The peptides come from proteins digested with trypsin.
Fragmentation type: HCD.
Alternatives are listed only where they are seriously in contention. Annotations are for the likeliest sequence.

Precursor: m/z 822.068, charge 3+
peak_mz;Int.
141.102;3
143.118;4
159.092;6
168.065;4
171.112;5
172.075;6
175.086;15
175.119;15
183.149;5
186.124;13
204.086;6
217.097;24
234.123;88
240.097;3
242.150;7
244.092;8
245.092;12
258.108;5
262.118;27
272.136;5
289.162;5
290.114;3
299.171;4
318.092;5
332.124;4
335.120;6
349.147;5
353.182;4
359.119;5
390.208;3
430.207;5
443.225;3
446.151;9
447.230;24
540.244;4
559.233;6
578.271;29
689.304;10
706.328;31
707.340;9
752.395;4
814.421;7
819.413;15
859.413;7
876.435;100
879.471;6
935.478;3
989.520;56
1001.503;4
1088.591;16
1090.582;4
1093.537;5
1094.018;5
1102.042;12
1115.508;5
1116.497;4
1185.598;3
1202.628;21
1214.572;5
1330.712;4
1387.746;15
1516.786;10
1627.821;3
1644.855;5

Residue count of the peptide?
22 residues.

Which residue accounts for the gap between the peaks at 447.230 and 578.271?
Difference 131.041, in line with methionine (M) (residue mass 131.040).

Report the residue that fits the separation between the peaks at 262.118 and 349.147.
The separation is 87.029, consistent with serine (S) at residue mass 87.032.

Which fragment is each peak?
y1	175.119
y2	289.162
y3	390.208
y4	447.230
y5	578.271
y6	706.328
y7	819.413
y8	876.435
y9	989.520
y10	1088.591
y11	1202.628
y13	1387.746
y14	1516.786
y15	1644.855
y16(2+)	879.471
y20(2+)	1102.042
b2	262.118
b3	349.147
y2-NH3	272.136
y4-NH3	430.207
y6-NH3	689.304
y8-NH3	859.413
y11-NH3	1185.598
y15-NH3	1627.821
y15-NH3(2+)	814.421
y20-NH3(2+)	1093.537
b2-NH3	245.092
b3-NH3	332.124
a2	234.123
int(IG-CO)	143.118
int(IG)	171.112
int(GK)	186.124
int(QE-H2O)	240.097
int(QL)	242.150
int(DQ)	244.092
int(QE)	258.108
int(GLQ)	299.171
int(SDD)	318.092
int(DDQ)	359.119
int(QEGK)	443.225
int(SDDQ)	446.151

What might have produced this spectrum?
NFSDDQLQEGKNVIGLQMGTNR, probability 99%

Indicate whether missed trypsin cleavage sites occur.
The chain stayed uncut after K11, which makes 1.

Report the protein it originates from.
Transgelin (TAGLN2, F6QXN5), residues 181 to 202.

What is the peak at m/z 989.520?
The ion observed at m/z 989.520 is y9. It represents the last 9 residues (IGLQMGTNR), charge 1+.